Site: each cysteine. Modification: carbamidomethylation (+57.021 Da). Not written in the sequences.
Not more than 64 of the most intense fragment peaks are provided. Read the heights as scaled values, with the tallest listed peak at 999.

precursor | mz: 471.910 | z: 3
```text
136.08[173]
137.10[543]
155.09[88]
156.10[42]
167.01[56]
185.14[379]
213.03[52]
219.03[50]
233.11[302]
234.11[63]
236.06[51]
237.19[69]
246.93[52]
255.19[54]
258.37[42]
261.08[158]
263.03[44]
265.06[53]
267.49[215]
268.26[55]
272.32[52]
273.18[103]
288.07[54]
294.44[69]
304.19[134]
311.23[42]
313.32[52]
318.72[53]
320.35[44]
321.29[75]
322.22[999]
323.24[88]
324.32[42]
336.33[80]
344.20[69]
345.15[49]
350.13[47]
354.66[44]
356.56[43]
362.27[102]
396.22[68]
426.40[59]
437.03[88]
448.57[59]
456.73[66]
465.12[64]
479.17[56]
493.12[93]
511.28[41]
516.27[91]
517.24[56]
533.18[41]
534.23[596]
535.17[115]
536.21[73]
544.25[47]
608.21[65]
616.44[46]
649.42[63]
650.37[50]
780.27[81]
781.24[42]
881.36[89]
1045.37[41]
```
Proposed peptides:
#1 K(+8.01)K(+8.01)PYTMDPDHR(+10.01): 99%
Calculated mass: 1412.7081 Da; Intensity explained: 57%; Protein's organism: Homo sapiens; Measured neutral mass: 1412.708 Da; Order not shown by the fragments: P3-Y4, M6-D7
Fragment ions:
imm. Y: 136.08
b2^2: 137.10
y1: 185.14
y3^2: 219.03
b2-H2O: 255.19
y6^3: 261.08
b4^2 or y4^2: 267.49
b2: 273.18
y2-H2O: 304.19
y2: 322.22
y3: 437.03
y4-H2O or b4-NH3: 516.27
y4: 534.23
y4 M+1: 535.17
y6: 780.27
y6 M+1: 781.24
y7: 881.36

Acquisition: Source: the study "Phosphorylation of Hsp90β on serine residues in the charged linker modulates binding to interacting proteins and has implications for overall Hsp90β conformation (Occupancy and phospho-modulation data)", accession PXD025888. Taxon: Homo sapiens. Acquired on Orbitrap Fusion. Fragment masses are of low resolution, good to about 0.5 m/z.